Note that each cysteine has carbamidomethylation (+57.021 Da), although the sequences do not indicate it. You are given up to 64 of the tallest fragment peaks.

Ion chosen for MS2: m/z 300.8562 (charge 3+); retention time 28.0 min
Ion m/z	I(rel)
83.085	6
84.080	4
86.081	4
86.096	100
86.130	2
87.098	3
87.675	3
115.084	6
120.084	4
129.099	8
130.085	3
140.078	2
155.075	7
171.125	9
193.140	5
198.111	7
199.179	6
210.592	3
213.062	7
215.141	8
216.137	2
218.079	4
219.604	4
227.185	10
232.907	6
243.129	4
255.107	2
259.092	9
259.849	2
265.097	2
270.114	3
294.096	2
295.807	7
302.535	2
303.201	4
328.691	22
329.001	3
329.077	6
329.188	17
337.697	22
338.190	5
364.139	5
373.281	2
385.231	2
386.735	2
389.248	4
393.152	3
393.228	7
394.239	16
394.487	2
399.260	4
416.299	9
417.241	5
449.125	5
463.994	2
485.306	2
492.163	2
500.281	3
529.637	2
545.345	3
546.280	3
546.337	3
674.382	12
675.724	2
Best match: LIEELRK
Confidence in the match: high
Lower-ranked matches: n/a
PTMs: none; Mass error: +3.1 ppm; Matched intensity: 53%; Bond coverage: 4 of 6; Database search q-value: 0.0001; Organism: Haloferax mediterranei; Observed mass: 899.547 Da; Order not shown by the fragments: L5-K7
Annotated peaks: 84.080 = Imm-K-NH3, 86.096 = Imm-L/I, 87.098 = Imm-L/I M+1, 130.085 = y1-NH3, 199.179 = a2, 259.092 = int. EE, 328.691 = y5-H2O(2+), 329.188 = y5-NH3(2+), 337.697 = y5(2+), 385.231 = y6-H2O(2+), 394.239 = y6(2+), 416.299 = y3, 545.345 = y4, 674.382 = y5

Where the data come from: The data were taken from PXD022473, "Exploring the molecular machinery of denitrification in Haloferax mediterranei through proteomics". The biological material was derived from Haloferax mediterranei ATCC 33500. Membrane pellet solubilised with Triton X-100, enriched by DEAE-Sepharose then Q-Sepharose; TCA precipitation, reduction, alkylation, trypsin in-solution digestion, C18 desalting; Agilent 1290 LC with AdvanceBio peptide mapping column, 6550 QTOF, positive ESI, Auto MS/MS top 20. The sample: strain: R-4 (ATCC 33500); material: membrane fraction (detergent micelles); genotype: wild type; treatment: anaerobic with 50 mM nitrate (denitrifying); time: 6 days anaerobic incubation; medium: 20% salt water with 0.5% yeast extract; extract: Triton X-100 solubilised membrane proteins; method: reversed-phase peptide LC, positive ESI QTOF, Auto MS/MS. The sample was digested using trypsin. Tandem mass spectra were obtained by CID.